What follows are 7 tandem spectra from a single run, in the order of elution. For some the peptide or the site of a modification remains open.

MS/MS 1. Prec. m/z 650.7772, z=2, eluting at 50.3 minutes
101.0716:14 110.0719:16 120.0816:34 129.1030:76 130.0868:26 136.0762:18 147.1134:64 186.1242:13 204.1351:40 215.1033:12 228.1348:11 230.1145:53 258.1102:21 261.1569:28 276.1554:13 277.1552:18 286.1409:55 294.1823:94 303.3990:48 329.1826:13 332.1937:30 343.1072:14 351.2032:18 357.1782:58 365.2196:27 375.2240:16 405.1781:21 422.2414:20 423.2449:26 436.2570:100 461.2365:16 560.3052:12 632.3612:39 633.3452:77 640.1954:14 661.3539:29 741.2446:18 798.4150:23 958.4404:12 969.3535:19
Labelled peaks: y1+ = 147.1134, y2+ = 204.1351, y3+ = 261.1569, y4+ = 332.1937, y5+ = 461.2365, y6+ = 560.3052, y7+ = 661.3539, y8+ = 798.4150, y9+ = 958.4404, b3+ = 343.1072, b5+ = 640.1954, b6+ = 741.2446, b8+ = 969.3535, y1-H2O+ = 129.1030, y1-NH3+ = 130.0868, y2-H2O+ = 186.1242, int(EAG) = 258.1102, int(VEAG) = 357.1782, imm(H) = 110.0719
ID: C[Carbamidomethyl]AQ[Ammonia-loss]C[Carbamidomethyl]HTVEAGGK
Match confidence: moderate, 75%

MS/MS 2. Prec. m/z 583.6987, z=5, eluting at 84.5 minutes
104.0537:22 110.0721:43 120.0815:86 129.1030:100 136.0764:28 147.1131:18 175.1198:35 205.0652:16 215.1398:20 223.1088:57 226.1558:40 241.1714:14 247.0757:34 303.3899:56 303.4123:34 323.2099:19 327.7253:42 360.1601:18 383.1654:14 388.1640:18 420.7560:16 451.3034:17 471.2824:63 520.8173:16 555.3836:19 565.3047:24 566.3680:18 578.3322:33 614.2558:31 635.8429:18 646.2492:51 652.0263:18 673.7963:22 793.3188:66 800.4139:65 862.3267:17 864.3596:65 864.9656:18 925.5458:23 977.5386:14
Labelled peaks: y1+ = 175.1198, y5++ = 327.7253, y7++ = 420.7560, y8++ = 471.2824, y9++ = 520.8173, y10++ = 578.3322, y11++ = 635.8429, y14++ = 800.4139, b3+ = 388.1640, b5+ = 646.2492, b6+ = 793.3188, b7+ = 864.3596, a2+ = 223.1088, int(PK) = 226.1558, int(PPK) = 323.2099, int(PPKK) = 451.3034, imm(M) = 104.0537, imm(H) = 110.0721, imm(F) = 120.0815, imm(Y) = 136.0764
ID: SYHEEFAPPKKPMTDDVTGEPLIRR via the M+1 peak
Match confidence: very strong, 99%
Share of listed intensity explained: 60%
Order not shown by the fragments: S1-H3, P8-K11, P12-T14, G19-E20, P21-R24

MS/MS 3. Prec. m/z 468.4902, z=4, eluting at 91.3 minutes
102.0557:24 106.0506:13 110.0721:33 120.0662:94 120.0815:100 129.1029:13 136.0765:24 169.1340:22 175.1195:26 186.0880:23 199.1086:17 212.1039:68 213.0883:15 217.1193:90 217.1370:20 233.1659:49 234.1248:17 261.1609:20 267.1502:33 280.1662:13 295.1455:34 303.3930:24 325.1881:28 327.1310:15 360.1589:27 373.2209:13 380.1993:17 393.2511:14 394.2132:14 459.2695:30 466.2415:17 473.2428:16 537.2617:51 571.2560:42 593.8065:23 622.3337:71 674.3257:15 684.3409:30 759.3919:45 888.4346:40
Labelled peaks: y1+ = 175.1195, y4+ = 459.2695, y5+ = 622.3337, y6+ = 759.3919, y6++ = 380.1993, y7+ = 888.4346, y9++ = 537.2617, y10++ = 593.8065, b3+ = 360.1589, b5+ = 571.2560, b6+ = 684.3409, a2+ = 217.1370, int(PNI) = 325.1881, int(DPN) = 327.1310, imm(E) = 102.0557, imm(H) = 110.0721, imm(Y) = 136.0765
ID: IMDPNIIGQEHYNVAR via the M+1 peak
Match confidence: very strong, 99%
Share of listed intensity explained: 43%
Order not shown by the fragments: I1-D3, P4-N5, G8-Q9, N13-A15

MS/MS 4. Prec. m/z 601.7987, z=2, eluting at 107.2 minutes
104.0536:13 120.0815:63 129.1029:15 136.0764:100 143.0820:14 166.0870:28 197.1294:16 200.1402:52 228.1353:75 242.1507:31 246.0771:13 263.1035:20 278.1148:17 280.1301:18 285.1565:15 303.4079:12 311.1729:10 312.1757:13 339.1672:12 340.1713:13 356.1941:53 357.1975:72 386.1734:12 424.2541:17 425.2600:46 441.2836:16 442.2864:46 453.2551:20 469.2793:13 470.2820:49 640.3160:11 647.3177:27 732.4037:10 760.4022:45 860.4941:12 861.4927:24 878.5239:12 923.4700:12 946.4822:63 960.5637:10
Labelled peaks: y1+ = 166.0870, y2+ = 280.1301, b6+ = 647.3177, b7+ = 760.4022, b8+ = 923.4700, y2-NH3+ = 263.1035, a7+ = 732.4037, imm(F) = 120.0815, imm(Y) = 136.0764
ID: KQFGDAIYNF
Match confidence: moderate, 80%

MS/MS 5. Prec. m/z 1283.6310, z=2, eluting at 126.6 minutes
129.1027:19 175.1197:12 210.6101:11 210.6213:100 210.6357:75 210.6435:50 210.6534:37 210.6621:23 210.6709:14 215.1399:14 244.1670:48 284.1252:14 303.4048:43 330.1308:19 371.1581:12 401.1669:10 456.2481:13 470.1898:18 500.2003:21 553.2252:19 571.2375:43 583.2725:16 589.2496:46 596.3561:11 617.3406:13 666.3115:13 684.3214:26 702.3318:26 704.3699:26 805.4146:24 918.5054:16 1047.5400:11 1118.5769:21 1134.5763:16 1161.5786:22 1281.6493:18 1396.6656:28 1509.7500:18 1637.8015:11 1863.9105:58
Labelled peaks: y1+ = 175.1197, y5+ = 617.3406, y6+ = 704.3699, y7+ = 805.4146, y8+ = 918.5054, y9+ = 1047.5400, y10+ = 1134.5763, y11+ = 1281.6493, y12+ = 1396.6656, y13+ = 1509.7500, y15+ = 1637.8015, y17+ = 1863.9105, b6+ = 589.2496, b7+ = 702.3318, b4-H2O+ = 371.1581, b5-H2O+ = 500.2003, b6-H2O+ = 571.2375, b7-H2O+ = 684.3214, int(LT) = 215.1399, int(PEG) = 284.1252, int(AEE) = 330.1308, int(AEEA) = 401.1669, int(PEGAID) = 583.2725
ID: TSAEEALPEGAIDFSELTSTQNVR via the M+1 peak
Match confidence: very strong, 99%
Share of listed intensity explained: 48%
Order not shown by the fragments: T1-A6, P8-E9, G10-A11, T20-V23

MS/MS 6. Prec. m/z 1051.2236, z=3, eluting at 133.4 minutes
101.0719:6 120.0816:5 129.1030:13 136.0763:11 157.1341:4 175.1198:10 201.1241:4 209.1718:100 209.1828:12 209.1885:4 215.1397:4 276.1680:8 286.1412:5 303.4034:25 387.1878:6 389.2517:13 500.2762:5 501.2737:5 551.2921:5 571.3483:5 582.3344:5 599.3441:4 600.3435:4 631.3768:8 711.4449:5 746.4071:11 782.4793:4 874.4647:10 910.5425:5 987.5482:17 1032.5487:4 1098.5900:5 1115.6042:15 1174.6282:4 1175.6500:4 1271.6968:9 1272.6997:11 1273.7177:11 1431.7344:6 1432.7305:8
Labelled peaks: y1+ = 175.1198, y2+ = 276.1680, y3+ = 389.2517, y5+ = 631.3768, y6+ = 746.4071, y7+ = 874.4647, y8+ = 987.5482, y9+ = 1115.6042, y11+ = 1271.6968, y12+ = 1431.7344, b6+ = 711.4449, b7+ = 782.4793, b8+ = 910.5425, b11+ = 1273.7177, y4-H2O+ = 500.2762, y4-NH3+ = 501.2737, y9-NH3+ = 1098.5900, int(TV) = 201.1241, int(LT) = 215.1397, imm(Q) = 101.0719, imm(Y) = 136.0763, y11+ iso1 = 1272.6997, y12+ iso1 = 1432.7305
ID: KLLNELAQYTVNTTQC[Carbamidomethyl]GVQLQDLELTR via the M+3 peak
Match confidence: very strong, 98%
Share of listed intensity explained: 48%
Order not shown by the fragments: K1-L6, Y9-V11, N12-Q15, G17-V18, L23-E24

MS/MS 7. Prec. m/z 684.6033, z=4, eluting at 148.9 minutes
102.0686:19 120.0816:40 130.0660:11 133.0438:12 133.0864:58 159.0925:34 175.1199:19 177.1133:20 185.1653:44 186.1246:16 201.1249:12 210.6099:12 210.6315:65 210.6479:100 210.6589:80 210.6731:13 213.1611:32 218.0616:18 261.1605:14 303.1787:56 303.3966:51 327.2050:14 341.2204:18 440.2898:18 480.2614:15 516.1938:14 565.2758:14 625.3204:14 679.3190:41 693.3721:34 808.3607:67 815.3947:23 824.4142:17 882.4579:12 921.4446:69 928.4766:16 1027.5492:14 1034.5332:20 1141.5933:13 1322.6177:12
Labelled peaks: y1+ = 175.1199, y2+ = 303.1787, y4+ = 565.2758, y5+ = 679.3190, y6+ = 808.3607, y7+ = 921.4446, y8+ = 1034.5332, y11+ = 1322.6177, b2+ = 213.1611, b6-H2O+ = 625.3204, b9-H2O+ = 882.4579, a2+ = 185.1653, int(GIAV) = 341.2204, imm(F) = 120.0816, imm(C(cam)) = 133.0438
ID: VLSVDEVTGIAVVEAGC[Carbamidomethyl]ILENFDQR via the M+2 peak
Match confidence: strong, 90%
Share of listed intensity explained: 40%
Order not shown by the fragments: V1-L2, S3-E14, A15-C17, F22-D23

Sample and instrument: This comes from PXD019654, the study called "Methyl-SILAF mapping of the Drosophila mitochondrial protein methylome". The sample material stems from Drosophila melanogaster. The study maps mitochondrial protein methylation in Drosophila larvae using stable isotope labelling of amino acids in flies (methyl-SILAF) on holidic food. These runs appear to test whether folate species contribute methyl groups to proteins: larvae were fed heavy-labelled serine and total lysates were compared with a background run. Larvae grown on holidic food with light or isotope-labelled serine; total larval proteins reduced, alkylated, trypsin-digested, desalted on C18; LC-MS/MS on Q Exactive HF. The protease used was trypsin. Fragmentation method: HCD.